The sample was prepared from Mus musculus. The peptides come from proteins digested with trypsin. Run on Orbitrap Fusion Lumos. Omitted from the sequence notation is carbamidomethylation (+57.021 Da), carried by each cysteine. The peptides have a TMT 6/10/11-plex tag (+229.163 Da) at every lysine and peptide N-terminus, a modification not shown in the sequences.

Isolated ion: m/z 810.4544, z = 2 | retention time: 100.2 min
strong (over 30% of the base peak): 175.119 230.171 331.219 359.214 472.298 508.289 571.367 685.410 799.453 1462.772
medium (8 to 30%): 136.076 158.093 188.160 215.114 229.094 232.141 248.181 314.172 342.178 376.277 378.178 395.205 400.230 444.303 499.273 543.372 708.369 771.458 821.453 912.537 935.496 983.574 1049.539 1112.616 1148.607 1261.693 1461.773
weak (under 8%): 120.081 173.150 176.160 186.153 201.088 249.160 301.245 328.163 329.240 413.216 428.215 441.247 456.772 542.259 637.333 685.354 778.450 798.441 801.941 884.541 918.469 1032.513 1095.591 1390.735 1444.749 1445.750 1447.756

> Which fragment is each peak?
{"175.119": "y1 +R", "232.141": "y2 +G", "395.205": "y3 +Y", "508.289": "y4 +I", "637.333": "y5 +E", "708.369": "y6 +A", "821.453": "y7 +L", "935.496": "y8 +N", "1049.539": "y9 +N", "1148.607": "y10 +V", "1261.693": "y11 +L", "359.214": "b1 +E", "472.298": "b2 +L", "571.367": "b3 +V", "685.410": "b4 +N", "799.453": "b5 +N", "912.537": "b6 +L", "983.574": "b7 +A", "1112.616": "b8 +E", "158.093": "y1-NH3", "215.114": "y2-NH3", "378.178": "y3-NH3", "918.469": "y8-NH3", "1032.513": "y9-NH3", "1095.591": "b8-NH3", "331.219": "a1", "444.303": "a2", "543.372": "a3", "771.458": "a5", "884.541": "a6", "801.941": "precursor-NH3++", "201.088": "int(AE)", "229.094": "int(NN)", "314.172": "int(LAE)", "328.163": "int(VNN)", "342.178": "int(NNL)", "413.216": "int(NNLA)", "428.215": "int(NLAE)", "441.247": "int(LVNN)", "136.076": "imm. Y", "230.171": "tag ion"}

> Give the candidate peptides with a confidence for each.
* ELVNNLAEIYGR [99%]

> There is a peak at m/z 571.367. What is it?
The annotation at m/z 571.367 is b3, which stands for the first 3 residues (ELV), charge 1+.

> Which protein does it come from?
EH domain-containing protein 3 (Ehd3, Q9QXY6), residues 330 to 341.

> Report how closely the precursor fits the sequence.
The mass error is +3.8 ppm, as the calculated m/z is 810.4514.

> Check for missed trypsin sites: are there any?
No missed cleavages.